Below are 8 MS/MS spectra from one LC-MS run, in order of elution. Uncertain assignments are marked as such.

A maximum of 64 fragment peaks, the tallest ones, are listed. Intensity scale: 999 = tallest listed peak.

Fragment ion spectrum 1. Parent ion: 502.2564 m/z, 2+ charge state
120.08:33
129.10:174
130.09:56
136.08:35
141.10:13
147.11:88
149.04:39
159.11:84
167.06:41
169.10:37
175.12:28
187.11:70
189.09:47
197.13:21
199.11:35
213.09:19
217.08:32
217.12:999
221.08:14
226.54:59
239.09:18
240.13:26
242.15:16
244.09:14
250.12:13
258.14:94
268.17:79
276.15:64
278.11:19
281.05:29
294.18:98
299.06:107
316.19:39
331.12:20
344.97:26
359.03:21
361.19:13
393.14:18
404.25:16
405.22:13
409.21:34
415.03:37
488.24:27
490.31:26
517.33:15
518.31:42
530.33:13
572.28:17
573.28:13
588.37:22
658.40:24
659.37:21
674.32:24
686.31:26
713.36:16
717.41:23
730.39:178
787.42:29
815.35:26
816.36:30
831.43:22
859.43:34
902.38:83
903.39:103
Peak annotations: y(1) 175.12; y(4) 530.33; y(5) 659.37; y(6) 787.42; b(2) 217.08; a(2) 189.09
First choice: SEQELLER 55%; or none of these 45%
Neutral mass: 1002.498 Da

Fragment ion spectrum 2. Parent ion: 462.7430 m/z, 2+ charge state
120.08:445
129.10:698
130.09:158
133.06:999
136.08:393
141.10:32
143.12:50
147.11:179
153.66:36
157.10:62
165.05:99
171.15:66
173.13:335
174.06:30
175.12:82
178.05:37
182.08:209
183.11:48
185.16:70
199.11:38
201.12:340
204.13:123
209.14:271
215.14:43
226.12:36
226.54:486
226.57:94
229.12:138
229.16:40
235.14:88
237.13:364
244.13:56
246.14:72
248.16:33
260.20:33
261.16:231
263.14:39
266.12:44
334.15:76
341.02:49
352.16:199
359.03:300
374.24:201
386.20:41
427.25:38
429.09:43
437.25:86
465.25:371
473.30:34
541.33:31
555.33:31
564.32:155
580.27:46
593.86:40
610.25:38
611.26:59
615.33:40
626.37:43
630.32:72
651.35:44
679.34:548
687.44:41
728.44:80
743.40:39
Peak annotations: y(1) 133.06; y(2) 246.14; b(2) 237.13; b(3) 352.16; b(4) 465.25; b(5) 564.32; b(6) 679.34; y(2)-NH3 229.12; b(3)-H2O 334.15; a(2) 209.14; a(4) 437.25; a(6) 651.35; internal-VDLV 427.25
First choice: HVDLVDLN 99%
Taxon: Fervidobacterium changbaicum
Neutral mass: 923.471 Da
Cleavage: one end was not made by the enzyme

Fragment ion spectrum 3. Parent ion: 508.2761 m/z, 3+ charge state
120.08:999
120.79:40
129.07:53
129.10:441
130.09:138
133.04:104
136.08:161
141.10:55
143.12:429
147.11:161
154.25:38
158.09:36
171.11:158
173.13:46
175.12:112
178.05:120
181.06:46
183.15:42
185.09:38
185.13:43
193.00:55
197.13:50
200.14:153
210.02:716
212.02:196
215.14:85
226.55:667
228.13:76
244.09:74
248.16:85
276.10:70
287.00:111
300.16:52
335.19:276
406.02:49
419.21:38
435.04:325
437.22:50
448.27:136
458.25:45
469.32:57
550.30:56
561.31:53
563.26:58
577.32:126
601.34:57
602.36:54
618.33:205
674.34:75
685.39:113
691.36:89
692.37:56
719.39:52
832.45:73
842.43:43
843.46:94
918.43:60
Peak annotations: y(1) 147.11; y(2) 248.16; y(3) 335.19; y(4) 448.27; y(5) 577.32; y(6) 691.36; b(2) 228.13; b(4) 469.32; b(6) 685.39; b(7) 832.45; y(1)-H2O 129.10; y(1)-NH3 130.09; y(6)-NH3 674.34; a(2) 200.14; Imm-F 120.08
First choice: NLKLTDFNEISTK 99%
Taxon: Fervidobacterium changbaicum
Neutral mass: 1521.806 Da
Cleavage: one end was not made by the enzyme

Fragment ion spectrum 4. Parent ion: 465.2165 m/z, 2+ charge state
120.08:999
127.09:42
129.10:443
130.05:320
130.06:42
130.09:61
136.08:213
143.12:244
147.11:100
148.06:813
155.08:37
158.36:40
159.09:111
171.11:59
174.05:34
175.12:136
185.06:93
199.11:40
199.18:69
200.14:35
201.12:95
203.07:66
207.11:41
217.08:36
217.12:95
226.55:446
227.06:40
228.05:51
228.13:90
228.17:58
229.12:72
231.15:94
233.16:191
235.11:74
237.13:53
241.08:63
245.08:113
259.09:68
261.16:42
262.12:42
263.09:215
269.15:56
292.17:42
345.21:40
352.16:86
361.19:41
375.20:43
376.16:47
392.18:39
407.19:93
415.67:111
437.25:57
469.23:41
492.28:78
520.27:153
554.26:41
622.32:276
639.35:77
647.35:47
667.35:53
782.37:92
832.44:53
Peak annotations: y(1) 148.06; y(2) 263.09; b(2) 292.17; b(3) 407.19; b(4) 520.27; b(5) 667.35; b(6) 782.37; y(1)-H2O 130.05; y(2)-H2O 245.08; a(4) 492.28; a(5) 639.35; internal-DL-CO 201.12; internal-DL 229.12; internal-LF-CO 233.16; internal-LF 261.16; internal-YDL 392.18; Imm-F 120.08; Imm-Y 136.08
First choice: KYDLFDE 95%
Taxon: Fervidobacterium changbaicum
Neutral mass: 928.418 Da
Cleavage: one end was not made by the enzyme

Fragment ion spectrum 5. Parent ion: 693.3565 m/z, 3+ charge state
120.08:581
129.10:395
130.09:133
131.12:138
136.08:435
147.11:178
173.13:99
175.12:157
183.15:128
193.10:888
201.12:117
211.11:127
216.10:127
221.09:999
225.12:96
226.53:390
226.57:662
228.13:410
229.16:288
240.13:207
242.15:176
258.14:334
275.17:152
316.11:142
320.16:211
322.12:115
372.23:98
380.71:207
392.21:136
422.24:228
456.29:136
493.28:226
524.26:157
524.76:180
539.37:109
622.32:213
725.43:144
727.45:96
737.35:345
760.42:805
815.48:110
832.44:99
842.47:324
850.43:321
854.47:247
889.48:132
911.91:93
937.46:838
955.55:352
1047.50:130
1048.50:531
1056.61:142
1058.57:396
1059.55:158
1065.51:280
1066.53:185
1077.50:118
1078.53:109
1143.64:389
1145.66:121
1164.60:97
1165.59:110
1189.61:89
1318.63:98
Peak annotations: y(1) 147.11; y(4) 392.21; y(8) 760.42; y(8)²⁺ 380.71; y(9) 889.48; y(11) 1077.50; b(5) 539.37; b(7) 725.43; b(8) 854.47; b(10) 1058.57; b(11) 1189.61; b(12) 1318.63; y(1)-H2O 129.10; y(1)-NH3 130.09; b(2)-NH3²⁺ 120.08; internal-AIG 242.15; internal-GEE 316.11
First choice: VRVAIGEEFGMEPGTISTGK 90%
Taxon: Fervidobacterium changbaicum
Neutral mass: 2077.048 Da
Cleavage: one end was not made by the enzyme

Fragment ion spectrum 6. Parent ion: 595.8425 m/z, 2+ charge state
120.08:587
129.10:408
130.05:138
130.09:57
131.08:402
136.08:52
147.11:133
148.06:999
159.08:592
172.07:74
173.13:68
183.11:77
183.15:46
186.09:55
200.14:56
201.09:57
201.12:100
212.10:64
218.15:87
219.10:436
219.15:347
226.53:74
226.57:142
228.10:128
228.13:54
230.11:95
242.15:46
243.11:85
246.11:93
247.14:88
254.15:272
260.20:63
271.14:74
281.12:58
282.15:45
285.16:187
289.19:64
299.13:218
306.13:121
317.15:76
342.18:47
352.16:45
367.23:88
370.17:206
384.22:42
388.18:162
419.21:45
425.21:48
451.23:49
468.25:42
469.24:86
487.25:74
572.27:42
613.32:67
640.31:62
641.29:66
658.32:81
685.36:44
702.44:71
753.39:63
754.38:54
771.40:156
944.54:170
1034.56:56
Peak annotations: y(1) 147.11; y(2) 260.20; y(6) 702.44; y(8) 944.54; b(2) 247.14; y(1)-H2O 129.10; y(1)-NH3 130.09; a(2) 219.15; Imm-F 120.08
First choice: FVNQTLDILK 65%; or none of these 35%
Neutral mass: 1189.670 Da

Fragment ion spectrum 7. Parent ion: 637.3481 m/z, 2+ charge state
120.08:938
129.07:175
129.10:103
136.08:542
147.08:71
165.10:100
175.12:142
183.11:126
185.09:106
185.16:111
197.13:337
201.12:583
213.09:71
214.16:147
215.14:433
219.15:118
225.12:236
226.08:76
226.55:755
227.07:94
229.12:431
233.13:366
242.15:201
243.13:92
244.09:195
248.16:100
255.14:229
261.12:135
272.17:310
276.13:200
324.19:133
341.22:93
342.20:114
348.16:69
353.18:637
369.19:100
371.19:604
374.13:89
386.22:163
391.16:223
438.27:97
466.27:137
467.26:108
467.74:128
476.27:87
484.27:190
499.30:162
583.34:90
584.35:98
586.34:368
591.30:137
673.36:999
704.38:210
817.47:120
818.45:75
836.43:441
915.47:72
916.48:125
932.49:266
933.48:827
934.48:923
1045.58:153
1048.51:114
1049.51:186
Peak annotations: y(2) 248.16; y(4) 476.27; y(5) 591.30; y(6) 704.38; y(7) 817.47; y(8) 932.49; y(9) 1045.58; b(2) 229.12; b(3) 342.20; y(1)-H2O 129.10; y(8)-NH3 915.47; b(3)-H2O 324.19; a(2) 201.12
First choice: EVIDLIDEVTK 95%
Taxon: Fervidobacterium changbaicum
Neutral mass: 1272.682 Da
Cleavage: one end was not made by the enzyme

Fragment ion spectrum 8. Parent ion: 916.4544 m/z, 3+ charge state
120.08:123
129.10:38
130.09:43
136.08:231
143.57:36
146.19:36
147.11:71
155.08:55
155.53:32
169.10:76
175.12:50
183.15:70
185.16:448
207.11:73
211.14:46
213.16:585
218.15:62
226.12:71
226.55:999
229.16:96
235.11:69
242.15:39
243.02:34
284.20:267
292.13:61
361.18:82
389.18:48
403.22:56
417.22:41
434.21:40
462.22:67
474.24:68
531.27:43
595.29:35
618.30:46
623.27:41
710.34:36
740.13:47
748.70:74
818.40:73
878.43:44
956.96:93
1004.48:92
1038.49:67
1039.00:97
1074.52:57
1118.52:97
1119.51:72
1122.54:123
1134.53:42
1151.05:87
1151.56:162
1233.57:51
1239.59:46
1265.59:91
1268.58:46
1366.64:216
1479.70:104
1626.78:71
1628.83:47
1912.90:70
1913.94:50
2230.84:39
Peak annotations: y(1) 147.11; y(2) 218.15; y(4) 462.22; y(7) 818.40; y(8) 1004.48; y(9) 1118.52; y(10) 1265.59; y(11) 1366.64; y(13) 1626.78; y(16) 1912.90; y(16)²⁺ 956.96; y(17)²⁺ 1038.49; y(19)²⁺ 1122.54; y(20)²⁺ 1151.05; b(2) 213.16; b(3) 284.20; y(1)-H2O 129.10; y(1)-NH3 130.09; a(2) 185.16; internal-GP 155.08; internal-PA 169.10; internal-AY-CO 207.11; internal-GPA 226.12; internal-AY 235.11; internal-AYG 292.13; internal-AYGP 389.18; internal-GTQF 434.21; Imm-F 120.08; Imm-Y 136.08; y(17)²⁺ iso1 1039.00
First choice: VLAYGPAYGTQFITFNWNNKDEAK 99%
Taxon: Fervidobacterium changbaicum
Neutral mass: 2746.341 Da
Cleavage: one end was not made by the enzyme

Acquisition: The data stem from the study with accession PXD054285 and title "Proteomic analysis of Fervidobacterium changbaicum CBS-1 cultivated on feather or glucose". Sample from Fervidobacterium changbaicum. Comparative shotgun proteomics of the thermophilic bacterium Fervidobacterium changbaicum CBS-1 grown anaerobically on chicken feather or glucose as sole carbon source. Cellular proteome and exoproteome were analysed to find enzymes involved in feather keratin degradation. Sample conditions: strain: CBS-1; genome: CP026721. The digesting enzyme was trypsin. Instrument | Orbitrap Exploris 480.